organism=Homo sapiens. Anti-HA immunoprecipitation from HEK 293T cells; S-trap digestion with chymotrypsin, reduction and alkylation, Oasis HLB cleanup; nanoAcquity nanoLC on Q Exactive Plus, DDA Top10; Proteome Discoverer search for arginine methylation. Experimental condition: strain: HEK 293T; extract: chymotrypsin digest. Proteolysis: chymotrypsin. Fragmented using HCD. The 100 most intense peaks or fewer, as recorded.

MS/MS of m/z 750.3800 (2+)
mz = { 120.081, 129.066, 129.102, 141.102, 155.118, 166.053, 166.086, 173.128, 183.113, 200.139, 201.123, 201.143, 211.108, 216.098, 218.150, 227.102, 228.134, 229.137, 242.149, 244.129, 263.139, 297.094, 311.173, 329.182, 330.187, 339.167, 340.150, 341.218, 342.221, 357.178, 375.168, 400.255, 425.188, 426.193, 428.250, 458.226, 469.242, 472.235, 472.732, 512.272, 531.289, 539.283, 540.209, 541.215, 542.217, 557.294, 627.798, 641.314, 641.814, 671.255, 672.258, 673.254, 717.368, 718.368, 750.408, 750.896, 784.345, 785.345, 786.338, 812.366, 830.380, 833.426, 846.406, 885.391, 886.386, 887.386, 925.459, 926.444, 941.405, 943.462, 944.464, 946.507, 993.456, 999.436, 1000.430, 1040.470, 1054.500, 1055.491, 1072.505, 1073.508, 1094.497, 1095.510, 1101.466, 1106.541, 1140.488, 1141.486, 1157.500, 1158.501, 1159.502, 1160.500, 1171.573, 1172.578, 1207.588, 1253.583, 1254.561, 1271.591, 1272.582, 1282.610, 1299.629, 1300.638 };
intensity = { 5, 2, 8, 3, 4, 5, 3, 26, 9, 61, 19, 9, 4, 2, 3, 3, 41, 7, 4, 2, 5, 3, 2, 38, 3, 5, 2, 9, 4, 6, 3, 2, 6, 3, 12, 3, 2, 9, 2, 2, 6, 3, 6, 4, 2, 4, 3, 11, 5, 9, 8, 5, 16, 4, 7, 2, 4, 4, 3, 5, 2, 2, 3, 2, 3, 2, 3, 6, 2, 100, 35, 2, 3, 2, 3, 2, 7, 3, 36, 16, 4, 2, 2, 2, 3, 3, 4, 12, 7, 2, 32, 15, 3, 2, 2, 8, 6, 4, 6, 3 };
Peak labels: y_4 (531.289); y_5 (717.368); y_6 (846.406); y_7 (943.462); y_7^2 (472.235); y_8 (1072.505); y_9 (1171.573); y_10 (1299.629); b_2 (201.123); b_3 (329.182); b_4 (428.250); b_5 (557.294); y_3-18 (357.178); y_7-18 (925.459); y_7-17 (926.444); y_8-18 (1054.500); y_10-17 (1282.610); y_10-18^2 (641.314); b_2-18 (183.113); b_3-18 (311.173); b_5-18 (539.283); a_2 (173.128); a_4 (400.255); internal QV-28 (200.139); internal EP (227.102); internal QV (228.134); internal LQ (242.149); internal LQV (341.218); internal PEWRNE (812.366); internal QV-28 isotope (201.143); internal QV isotope (229.137); b_3 isotope (330.187); internal LQV isotope (342.221); y_10-18^2 isotope (641.814); y_5 isotope (718.368); y_7 isotope (944.464); y_8 isotope (1073.508); y_9 isotope (1172.578); y_10 isotope (1300.638)
Peptide matches:
1. SLQVEPEWRNEL [high, 98%]
Modifications: none
Elemental formula: C66H102N18O22
Calculated mass: 1498.7416 Da
Precursor mass error: +2.6 ppm
Taxon: Homo sapiens
Residues whose order the peaks leave open: S1-L2, R9-L12